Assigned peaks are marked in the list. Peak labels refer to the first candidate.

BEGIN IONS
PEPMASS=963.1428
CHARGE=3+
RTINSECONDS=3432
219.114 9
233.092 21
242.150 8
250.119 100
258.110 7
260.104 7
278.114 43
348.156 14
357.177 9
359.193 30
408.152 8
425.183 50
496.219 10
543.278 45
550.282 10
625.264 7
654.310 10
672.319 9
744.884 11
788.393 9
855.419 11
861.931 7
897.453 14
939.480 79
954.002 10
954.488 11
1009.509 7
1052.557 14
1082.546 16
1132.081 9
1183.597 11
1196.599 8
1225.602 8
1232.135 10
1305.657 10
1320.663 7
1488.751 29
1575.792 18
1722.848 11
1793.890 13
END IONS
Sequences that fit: no confident match

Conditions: Peptides were generated by digestion with trypsin. Instrument: Q Exactive HF.